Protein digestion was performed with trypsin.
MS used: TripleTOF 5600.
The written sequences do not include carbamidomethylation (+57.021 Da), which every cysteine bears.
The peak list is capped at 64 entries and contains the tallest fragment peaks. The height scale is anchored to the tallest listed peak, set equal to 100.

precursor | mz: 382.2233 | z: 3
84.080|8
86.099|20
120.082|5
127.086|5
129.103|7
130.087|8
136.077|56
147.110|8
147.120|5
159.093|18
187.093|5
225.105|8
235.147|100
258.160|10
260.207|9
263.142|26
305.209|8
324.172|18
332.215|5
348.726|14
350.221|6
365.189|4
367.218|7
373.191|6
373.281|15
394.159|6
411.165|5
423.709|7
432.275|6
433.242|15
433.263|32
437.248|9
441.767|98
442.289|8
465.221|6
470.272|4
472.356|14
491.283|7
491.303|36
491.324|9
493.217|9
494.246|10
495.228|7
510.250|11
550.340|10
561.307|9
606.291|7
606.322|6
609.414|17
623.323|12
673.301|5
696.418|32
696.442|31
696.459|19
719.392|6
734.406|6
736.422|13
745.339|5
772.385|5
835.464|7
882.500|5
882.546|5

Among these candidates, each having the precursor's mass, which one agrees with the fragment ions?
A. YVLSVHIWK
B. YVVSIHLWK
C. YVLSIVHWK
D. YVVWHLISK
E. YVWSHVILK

E, peptide YVWSHVILK. Matched b and y ion counts: 4 for A, 5 for B, 4 for C, 4 for D and 12 for E.

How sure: almost certain
Peaks accounted for:
  84.080 immonium K-NH3
  86.099 immonium L/I
  129.103 y1-H2O
  130.087 y1-NH3
  136.077 immonium Y
  147.110 y1
  159.093 immonium W
  235.147 a2
  263.142 b2
  305.209 y5^2+
  348.726 y6^2+
  350.221 internal HVI
  373.191 internal VWS
  373.281 y3
  433.242 y7-NH3^2+
  441.767 y7^2+
  472.356 y4
  491.303 y8^2+
  510.250 internal VWSH
  609.414 y5
  673.301 b5
  696.442 y6
  772.385 b6